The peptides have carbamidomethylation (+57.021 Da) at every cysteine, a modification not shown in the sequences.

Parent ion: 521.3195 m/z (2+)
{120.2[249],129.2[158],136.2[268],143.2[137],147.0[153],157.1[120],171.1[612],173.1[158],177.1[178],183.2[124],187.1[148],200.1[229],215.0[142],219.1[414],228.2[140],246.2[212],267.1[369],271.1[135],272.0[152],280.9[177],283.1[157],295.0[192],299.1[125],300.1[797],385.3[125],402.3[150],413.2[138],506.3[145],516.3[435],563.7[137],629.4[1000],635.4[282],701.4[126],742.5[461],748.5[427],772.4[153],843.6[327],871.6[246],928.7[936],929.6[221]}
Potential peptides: {"IGEILNGVVK": 0.99}
Modifications: none
Molecular formula: C47H84N12O14
Calculated monoisotopic mass: 1040.6230 Da
Mass error: +1.4 ppm
Explained intensity: 56%
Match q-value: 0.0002
Source protein: Transcription termination/antitermination protein NusA (nusA, A0A2N9AQV6)
Protein positions: 140-149
Species: Methylorubrum extorquens
Precursor neutral mass: 1040.624 Da
Order taken from the database: G7-V8
Peak assignments:
m/z 129.2: y_1-H2O
m/z 143.2: a_2
m/z 147.0: y_1
m/z 171.1: b_2
m/z 228.2: y_2-H2O
m/z 246.2: y_2
m/z 272.0: a_3
m/z 300.1: b_3
m/z 385.3: a_4 or y_4-NH3
m/z 402.3: y_4
m/z 413.2: b_4
m/z 516.3: y_5
m/z 629.4: y_6
m/z 742.5: y_7
m/z 871.6: y_8
m/z 928.7: y_9
m/z 929.6: y_9 M+1

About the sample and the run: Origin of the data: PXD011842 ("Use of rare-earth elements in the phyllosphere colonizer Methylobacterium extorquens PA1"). The sample was obtained from Methylorubrum extorquens PA1. Recorded for this sample: strain: PA1; material: bacterial cells. Digestion enzyme: trypsin. Spectra were recorded on Orbitrap Fusion using HCD fragmentation. Fragment tolerance: 0.5 m/z.